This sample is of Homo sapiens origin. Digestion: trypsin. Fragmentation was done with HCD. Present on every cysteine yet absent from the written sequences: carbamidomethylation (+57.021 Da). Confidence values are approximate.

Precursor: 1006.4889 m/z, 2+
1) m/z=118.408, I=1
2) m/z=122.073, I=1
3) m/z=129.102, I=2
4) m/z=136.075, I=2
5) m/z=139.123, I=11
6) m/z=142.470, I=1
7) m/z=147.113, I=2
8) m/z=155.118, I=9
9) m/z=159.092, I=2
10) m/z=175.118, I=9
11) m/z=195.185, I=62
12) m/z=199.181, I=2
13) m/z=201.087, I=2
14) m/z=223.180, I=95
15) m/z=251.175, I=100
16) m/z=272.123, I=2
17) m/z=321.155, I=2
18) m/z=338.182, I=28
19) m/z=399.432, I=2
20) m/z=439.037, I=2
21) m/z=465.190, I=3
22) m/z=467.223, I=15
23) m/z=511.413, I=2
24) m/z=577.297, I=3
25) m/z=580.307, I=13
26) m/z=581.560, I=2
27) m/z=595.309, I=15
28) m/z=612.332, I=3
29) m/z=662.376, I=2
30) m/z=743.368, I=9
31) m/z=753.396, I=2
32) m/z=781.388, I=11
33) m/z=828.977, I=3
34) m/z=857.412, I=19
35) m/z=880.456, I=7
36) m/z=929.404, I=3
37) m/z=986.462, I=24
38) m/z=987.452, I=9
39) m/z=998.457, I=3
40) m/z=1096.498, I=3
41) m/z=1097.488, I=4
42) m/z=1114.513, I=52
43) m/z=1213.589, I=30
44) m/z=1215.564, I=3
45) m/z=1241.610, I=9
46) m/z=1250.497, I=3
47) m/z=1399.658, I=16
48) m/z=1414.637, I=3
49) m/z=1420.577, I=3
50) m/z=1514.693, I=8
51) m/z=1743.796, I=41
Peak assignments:
- b2-H2O, 251.175
- y8, 1114.513
- y13, 1743.796
- y9, 1213.589
- y2, 338.182
- y7, 986.462
- y6, 857.412
- y10, 1399.658
- b5-H2O, 595.309
- y3, 467.223
- y4, 580.307
- b6-H2O, 781.388
- y5, 743.368
- y1, 175.118
- y11, 1514.693
- b7-H2O, 880.456
- y8-NH3, 1097.488
- y8-H2O, 1096.498
- imm. Y, 136.075
- y2-NH3, 321.155
- imm. W, 159.092
Top hit: (ac)-LLTQDWVQENYLEYR - high, 99%
Modified residues: acetylation on the N-terminus; Elemental formula: C92H134N22O29; Error: -2.7 ppm; Order taken from the database: L1-L2, T3-Q4